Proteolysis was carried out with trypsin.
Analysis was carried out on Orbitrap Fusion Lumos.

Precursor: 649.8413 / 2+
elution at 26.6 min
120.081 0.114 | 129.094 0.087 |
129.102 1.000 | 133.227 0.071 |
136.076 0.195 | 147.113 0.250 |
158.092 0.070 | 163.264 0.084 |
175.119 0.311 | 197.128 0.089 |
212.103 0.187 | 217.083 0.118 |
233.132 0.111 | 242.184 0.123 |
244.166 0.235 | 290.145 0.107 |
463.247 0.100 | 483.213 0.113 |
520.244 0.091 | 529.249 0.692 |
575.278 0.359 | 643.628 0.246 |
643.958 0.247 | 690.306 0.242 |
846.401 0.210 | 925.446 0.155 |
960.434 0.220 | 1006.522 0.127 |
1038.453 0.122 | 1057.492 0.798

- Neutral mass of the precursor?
  Subtract 1.00728 from the m/z and multiply the result by 2: 1297.668 Da.

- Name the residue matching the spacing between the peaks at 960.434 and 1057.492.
  Gap: 97.058 | Match: proline (P) | Residue mass: 97.053

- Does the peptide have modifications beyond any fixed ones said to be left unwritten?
  Yes, namely deamidation on N7.

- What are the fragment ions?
  y1-NH3+ 158.09
y1+ 175.12
PN internal 212.10
b2+ 242.18
y2+ 290.15
y10-H2O++ 520.24
y10++ 529.25
y5+ 575.28
y6+ 690.31
y8+ 846.40
y9+ 960.43
y10+ 1057.49

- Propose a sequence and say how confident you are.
  KIPNGVN(+0.98)GVEDR
Conf.: very strong, 99%

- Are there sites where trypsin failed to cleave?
  It contains 1, located after K1.

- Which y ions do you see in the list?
  y1, y2, y5, y6, y8, y9 and y10.